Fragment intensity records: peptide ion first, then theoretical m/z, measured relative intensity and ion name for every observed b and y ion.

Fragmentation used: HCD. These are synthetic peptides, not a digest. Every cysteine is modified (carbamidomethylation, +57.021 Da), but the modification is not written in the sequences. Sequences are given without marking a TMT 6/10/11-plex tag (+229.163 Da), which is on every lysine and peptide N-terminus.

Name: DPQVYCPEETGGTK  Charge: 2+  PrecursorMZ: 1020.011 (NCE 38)
345.197	100	b1
376.276	24	y1
442.250	9	b2
477.323	8	y2
534.345	11	y3
570.308	50	b3
591.366	20	y4
669.377	25	b4
692.414	16	y5
821.457	8	y6
832.440	12	b5
950.499	2	y7
992.471	5	b6
1047.552	22	y8
1207.583	6	y9
1370.646	4	y10
1469.714	1	y11
1694.826	1	y13

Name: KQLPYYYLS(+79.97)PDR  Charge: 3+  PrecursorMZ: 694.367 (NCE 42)
175.119	66	y1
290.146	2	y2
294.218	30	b1(2+)
358.247	100	b2(2+)
387.199	31	y3
414.789	71	b3(2+)
463.315	14	b4(2+)
544.847	37	b5(2+)
587.428	13	b1
626.379	20	b6(2+)
707.910	7	b7(2+)
715.487	14	b2
828.571	7	b3
1088.687	2	b5
1251.750	1	b6

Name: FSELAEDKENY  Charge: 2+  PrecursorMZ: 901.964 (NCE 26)
377.239	25	b1
593.313	25	b3
689.885	25	b8(2+)
706.397	25	b4
754.406	62	b9(2+)
777.434	25	b5
782.425	88	y4
811.427	88	b10(2+)
897.452	38	y5
906.477	38	b6
1021.504	100	b7
1026.494	25	y6
1097.531	38	y7
1210.615	38	y8
1339.658	12	y9
1426.690	50	y10

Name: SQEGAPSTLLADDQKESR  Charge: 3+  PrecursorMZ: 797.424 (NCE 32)
175.119	12	y1
262.151	46	y2
317.202	14	b1
391.194	4	y3
438.759	100	y5(2+)
445.261	9	b2
496.272	87	y6(2+)
553.786	8	y7(2+)
574.303	16	b3
589.304	8	y8(2+)
631.325	11	b4
645.846	6	y9(2+)
702.362	61	b5
748.451	2	y4
752.912	3	y11(2+)
844.954	24	y13(2+)
876.510	5	y5
880.473	3	y14(2+)
886.447	5	b7
908.984	15	y15(2+)
973.505	5	y16(2+)
987.494	8	b8
991.537	4	y6
1000.539	4	b15(2+)
1037.534	5	y17(2+)
1065.060	21	b16(2+)
1100.578	7	b9
1106.564	6	y7
1108.576	11	b17(2+)
1177.601	10	y8
1213.663	3	b10
1284.700	2	b11
1290.685	6	y9
1399.727	11	b12
1514.754	8	b13

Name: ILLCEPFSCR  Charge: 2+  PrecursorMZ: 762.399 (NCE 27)
175.119	27	y1
335.150	5	y2
343.254	100	b1
422.182	6	y3
456.338	56	b2
569.422	34	b3
666.303	85	y5
729.453	16	b4
795.345	10	y6
858.496	66	b5
955.376	21	y7
955.548	2	b6
1068.460	20	y8
1102.617	7	b7
1181.544	33	y9
1189.649	4	b8
1349.679	3	b9

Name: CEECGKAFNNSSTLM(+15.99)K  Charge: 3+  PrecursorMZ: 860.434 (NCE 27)
376.276	43	y1
390.201	24	b1
519.243	41	b2
523.311	37	y2
611.802	75	b6(2+)
636.395	22	y3
647.320	75	b7(2+)
648.286	38	b3
720.854	95	b8(2+)
737.443	15	y4
777.876	100	b9(2+)
834.897	91	b10(2+)
878.413	92	b11(2+)
886.492	15	y12(2+)
911.507	32	y6
921.929	52	b12(2+)
966.508	37	y13(2+)
972.453	45	b13(2+)
1028.995	41	b14(2+)
1031.029	34	y14(2+)
1095.550	15	y15(2+)
1102.513	22	b15(2+)
1286.661	10	y9

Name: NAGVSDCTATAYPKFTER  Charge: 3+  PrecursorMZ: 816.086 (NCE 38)
175.119	64	y1
344.213	43	b1
405.209	14	y3
415.250	21	b2
472.272	36	b3
503.798	43	y6(2+)
552.278	7	y4
571.340	79	b4
585.329	36	y7(2+)
620.848	7	y8(2+)
658.372	36	b5
671.372	14	y9(2+)
706.890	21	y10(2+)
773.399	100	b6
837.430	50	y12(2+)
894.943	7	y13(2+)
933.430	29	b7
938.459	21	y14(2+)
1006.588	86	y6
1016.504	14	y16(2+)
1034.477	14	b8
1052.023	14	y17(2+)
1105.515	14	b9
1136.570	21	b17(2+)
1169.652	21	y7
1240.689	14	y8
1341.736	21	y9
1412.774	7	y10

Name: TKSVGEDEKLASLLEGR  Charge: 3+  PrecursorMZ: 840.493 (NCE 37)
175.119	38	y1
232.140	100	y2
331.218	14	b1
344.742	3	b2(2+)
361.183	9	y3
388.258	6	b3(2+)
437.792	5	b4(2+)
466.302	2	b5(2+)
474.267	10	y4
530.824	7	b6(2+)
587.351	11	y5
588.337	26	b7(2+)
608.385	22	y9(2+)
652.859	5	b8(2+)
672.906	76	y10(2+)
674.383	17	y6
688.476	12	b2
730.420	18	y11(2+)
745.420	25	y7
775.508	11	b3
794.941	2	y12(2+)
823.452	10	y13(2+)
831.487	26	b9(2+)
858.504	19	y8
872.986	4	y14(2+)
874.576	12	b4
888.030	17	b10(2+)
916.502	9	y15(2+)
923.548	18	b11(2+)
931.598	6	b5
967.064	23	b12(2+)
1023.606	16	b13(2+)
1060.640	11	b6
1080.148	9	b14(2+)
1095.131	11	y16(2+)
1144.669	24	b15(2+)
1173.180	37	b16(2+)
1175.667	41	b7
1215.762	5	y9
1304.710	9	b8
1344.805	12	y10
1459.832	4	y11
1588.874	2	y12
1645.896	5	y13
1744.964	1	y14
1831.996	2	y15

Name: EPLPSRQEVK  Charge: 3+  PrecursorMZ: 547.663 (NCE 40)
238.176	2	y2(2+)
359.213	80	b1
376.276	46	y1
444.777	2	y5(2+)
455.271	15	b6(2+)
456.266	25	b2
475.344	35	y2
519.301	5	b7(2+)
536.819	18	y7(2+)
569.350	70	b3
583.822	13	b8(2+)
593.361	6	y8(2+)
604.387	25	y3
641.888	100	y9(2+)
666.402	1	b4
732.445	25	y4
753.434	7	b5
909.536	2	b6
1072.631	7	y7
1166.637	2	b8
1282.768	3	y9

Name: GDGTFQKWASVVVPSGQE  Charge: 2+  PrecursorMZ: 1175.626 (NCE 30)
276.119	2	y2
287.192	1	b1
333.140	4	y3
402.219	15	b2
420.173	3	y4
517.225	85	y5
560.288	2	b4
616.294	15	y6
707.356	2	b5
725.398	12	b9(2+)
768.914	24	b10(2+)
818.448	47	b11(2+)
835.415	3	b6
867.983	100	b12(2+)
917.517	98	b13(2+)
966.043	1	b14(2+)
1009.559	3	b15(2+)
1038.070	2	b16(2+)
1102.099	4	b17(2+)
1192.673	4	b7
1378.752	2	b8
1449.789	2	b9
1536.821	1	b10
1635.890	2	b11
1734.958	3	b12
1834.026	3	b13

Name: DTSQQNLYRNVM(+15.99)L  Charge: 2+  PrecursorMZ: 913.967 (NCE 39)
279.137	5	y2
345.197	100	b1
446.245	22	b2
533.277	28	b3
661.335	34	b4
668.346	25	b9(2+)
725.368	22	b10(2+)
774.902	12	b11(2+)
789.394	29	b5
848.420	2	b12(2+)
903.437	48	b6
1016.521	25	b7
1179.584	9	b8

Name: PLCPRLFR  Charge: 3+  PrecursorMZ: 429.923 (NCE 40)
175.119	100	y1
322.187	21	y2
327.223	12	b1
344.716	13	y5(2+)
424.732	6	y6(2+)
427.249	27	b5(2+)
435.271	31	y3
440.307	80	b2
481.274	9	y7(2+)
600.338	21	b3
688.425	7	y5
697.390	1	b4
848.456	4	y6
961.540	3	y7

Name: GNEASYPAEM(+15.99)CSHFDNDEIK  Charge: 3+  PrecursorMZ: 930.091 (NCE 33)
376.276	77	y1
489.360	31	y2
530.277	23	b3
601.314	23	b4
618.402	38	y3
623.817	46	y8(2+)
688.346	38	b5
733.429	15	y4
747.348	8	y10(2+)
840.353	15	b13(2+)
847.472	38	y5
851.410	100	b6
913.887	8	b14(2+)
962.499	69	y6
969.432	15	y14(2+)
971.401	15	b15(2+)
1019.500	23	b8
1109.568	62	y7
1148.542	23	b9
1246.627	8	y8